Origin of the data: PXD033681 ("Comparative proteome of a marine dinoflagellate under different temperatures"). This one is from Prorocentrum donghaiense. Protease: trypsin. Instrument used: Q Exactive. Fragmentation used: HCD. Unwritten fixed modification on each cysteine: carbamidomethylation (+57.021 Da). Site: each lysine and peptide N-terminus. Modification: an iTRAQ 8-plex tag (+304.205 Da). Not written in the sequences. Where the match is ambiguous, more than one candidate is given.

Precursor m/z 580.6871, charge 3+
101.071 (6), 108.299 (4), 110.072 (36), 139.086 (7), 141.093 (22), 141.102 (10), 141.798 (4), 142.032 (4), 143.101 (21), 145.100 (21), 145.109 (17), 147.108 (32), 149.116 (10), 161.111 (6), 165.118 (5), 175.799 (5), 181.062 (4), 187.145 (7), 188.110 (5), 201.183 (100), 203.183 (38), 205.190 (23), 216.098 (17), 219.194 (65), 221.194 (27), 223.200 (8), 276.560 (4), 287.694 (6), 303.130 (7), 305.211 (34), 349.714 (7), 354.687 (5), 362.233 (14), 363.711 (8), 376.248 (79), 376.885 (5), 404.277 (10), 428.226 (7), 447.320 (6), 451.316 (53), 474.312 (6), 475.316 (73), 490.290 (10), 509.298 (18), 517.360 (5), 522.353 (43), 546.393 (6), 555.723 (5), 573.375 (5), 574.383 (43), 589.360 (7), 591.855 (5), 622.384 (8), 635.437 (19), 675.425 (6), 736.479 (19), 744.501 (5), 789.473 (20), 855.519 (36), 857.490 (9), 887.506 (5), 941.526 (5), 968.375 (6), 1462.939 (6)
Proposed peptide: AVVTNSQTLAK (confidence 0.99)
PTMs: only the fixed ones
Formula: C62[13C]14H134N20[15N]2O23
Calculated monoisotopic mass: 1739.0403 Da
Intensity explained: 37%
Bond coverage: 9 of 10
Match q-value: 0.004
Measured neutral mass: 1739.039 Da
Marked peaks:
101.071 6 imm(Q)
108.299 4 n/a
110.072 36 n/a
139.086 7 n/a
141.093 22 n/a
141.102 10 n/a
141.798 4 n/a
142.032 4 n/a
143.101 21 n/a
145.100 21 n/a
145.109 17 n/a
147.108 32 n/a
149.116 10 n/a
161.111 6 n/a
165.118 5 n/a
175.799 5 n/a
181.062 4 n/a
187.145 7 n/a
188.110 5 n/a
201.183 100 n/a
203.183 38 n/a
205.190 23 n/a
216.098 17 n/a
219.194 65 n/a
221.194 27 n/a
223.200 8 n/a
276.560 4 n/a
287.694 6 n/a
303.130 7 int(TNS)
305.211 34 whole tag
349.714 7 n/a
354.687 5 n/a
362.233 14 n/a
363.711 8 n/a
376.248 79 b1
376.885 5 n/a
404.277 10 n/a
428.226 7 n/a
447.320 6 a2
451.316 53 y1
474.312 6 n/a
475.316 73 b2
490.290 10 n/a
509.298 18 n/a
517.360 5 n/a
522.353 43 y2
546.393 6 a3
555.723 5 n/a
573.375 5 n/a
574.383 43 b3
589.360 7 n/a
591.855 5 n/a
622.384 8 n/a
635.437 19 y3
675.425 6 b4
736.479 19 y4
744.501 5 n/a
789.473 20 b5
855.519 36 n/a
857.490 9 n/a
887.506 5 n/a
941.526 5 n/a
968.375 6 n/a
1462.939 6 n/a